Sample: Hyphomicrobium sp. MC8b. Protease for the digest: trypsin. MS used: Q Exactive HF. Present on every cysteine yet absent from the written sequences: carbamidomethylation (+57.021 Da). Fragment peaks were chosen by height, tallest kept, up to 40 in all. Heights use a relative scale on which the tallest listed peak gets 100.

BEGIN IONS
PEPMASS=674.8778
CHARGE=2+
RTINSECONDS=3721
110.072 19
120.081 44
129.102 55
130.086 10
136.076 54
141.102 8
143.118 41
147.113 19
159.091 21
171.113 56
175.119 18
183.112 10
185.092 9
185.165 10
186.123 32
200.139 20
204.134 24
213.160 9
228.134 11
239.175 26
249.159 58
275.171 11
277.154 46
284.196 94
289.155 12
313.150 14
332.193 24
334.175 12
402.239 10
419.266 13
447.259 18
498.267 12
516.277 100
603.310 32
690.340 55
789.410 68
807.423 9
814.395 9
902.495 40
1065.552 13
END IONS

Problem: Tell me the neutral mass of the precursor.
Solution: 1347.741 Da [(m/z − 1.00728) × 2].

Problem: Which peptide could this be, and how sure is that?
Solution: GLLYIVSSPSGAGK
Match probability: 99%
Runners-up: nothing close

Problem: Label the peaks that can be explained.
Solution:
147.113  y1 +K
204.134  y2 +G
275.171  y3 +A
332.193  y4 +G
516.277  y6 +PS
603.310  y7 +S
690.340  y8 +S
789.410  y9 +V
902.495  y10 +I
1065.552  y11 +Y
171.113  b2 +GL
284.196  b3 +L
447.259  b4 +Y
129.102  y1-H2O
130.086  y1-NH3
186.123  y2-H2O
498.267  y6-H2O
143.118  a2
419.266  a4
185.092  SP internal
185.165  IV-CO internal
213.160  IV internal
249.159  LY-CO internal
277.154  LY internal
313.150  PSGA internal
136.076  imm Y

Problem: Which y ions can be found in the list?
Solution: y1, y2, y3, y4, y6, y7, y8, y9, y10 and y11.

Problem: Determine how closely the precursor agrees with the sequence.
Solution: Calculation gives m/z 674.8772, hence an error of +0.9 ppm.

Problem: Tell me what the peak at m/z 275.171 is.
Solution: At m/z 275.171 the ion is y3, which denotes the last 3 residues (AGK), charge 1+.

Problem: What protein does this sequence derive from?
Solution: Guanylate kinase (gmk, A0A1I7NWI4, Hyphomicrobium facile), residues 27 to 40.